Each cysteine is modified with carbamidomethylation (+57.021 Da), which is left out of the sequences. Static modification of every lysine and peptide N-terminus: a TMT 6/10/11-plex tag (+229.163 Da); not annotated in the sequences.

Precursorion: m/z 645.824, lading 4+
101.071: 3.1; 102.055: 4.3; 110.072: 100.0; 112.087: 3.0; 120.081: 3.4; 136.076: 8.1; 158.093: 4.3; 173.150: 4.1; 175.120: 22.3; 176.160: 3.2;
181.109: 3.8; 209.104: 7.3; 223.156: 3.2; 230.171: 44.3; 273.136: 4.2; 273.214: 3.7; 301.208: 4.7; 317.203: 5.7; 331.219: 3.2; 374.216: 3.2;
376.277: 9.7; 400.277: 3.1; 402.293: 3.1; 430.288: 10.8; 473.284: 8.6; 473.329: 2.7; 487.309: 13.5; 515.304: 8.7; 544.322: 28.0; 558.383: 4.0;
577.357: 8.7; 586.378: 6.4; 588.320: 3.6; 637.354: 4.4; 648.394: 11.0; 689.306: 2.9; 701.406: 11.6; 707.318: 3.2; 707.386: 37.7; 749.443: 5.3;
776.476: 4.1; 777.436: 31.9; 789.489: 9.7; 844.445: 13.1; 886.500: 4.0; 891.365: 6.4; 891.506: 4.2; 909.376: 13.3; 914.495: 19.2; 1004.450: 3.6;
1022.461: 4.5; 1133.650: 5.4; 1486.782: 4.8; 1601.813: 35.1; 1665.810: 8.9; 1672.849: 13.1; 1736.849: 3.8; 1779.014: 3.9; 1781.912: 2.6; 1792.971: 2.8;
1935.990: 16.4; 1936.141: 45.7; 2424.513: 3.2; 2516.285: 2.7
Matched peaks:
y1 +R	175.120
y3 +QA	374.216
y4 +V	473.284
y5 +A	544.322
y6 +Y	707.386
y7 +H	844.445
b1 +S	317.203
b2 +L	430.288
b3 +G	487.309
b4 +V	586.378
b5 +D	701.406
b11	1665.810
b12 +A	1736.849
y1-NH3	158.093
b10-CH4SO	1486.782
b11-CH4SO	1601.813
b12-CH4SO	1672.849
a2	402.293
a4	558.383
int. AH-CO	181.109
int. AH	209.104
int. DDK	588.320
Q immonium	101.071
H immonium	110.072
R-NH3 immonium	112.087
Y immonium	136.076
whole tag	230.171
Top candidate: SLGVDM[Oxidation]DDKDDAHYAVQAR, 99%
Elemental formula: C103[13C]8H176N28[15N]2O38S
Matched intensity: 60%
Bond coverage: 12 of 18
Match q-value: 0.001
From protein: GTP-binding protein 4 (GTPBP4, Q9BZE4)
Taxon: Homo sapiens
Neutral mass: 2579.267 Da
Order not shown by the fragments: M6-D11, Q17-A18

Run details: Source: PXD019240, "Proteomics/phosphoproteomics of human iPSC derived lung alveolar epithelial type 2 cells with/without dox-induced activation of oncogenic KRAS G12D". This sample is of Homo sapiens origin. For digestion, trypsin was used. The experiment used Q Exactive HF-X as its mass spectrometer. Charge deconvolution was applied to those fragments whose charge was readable.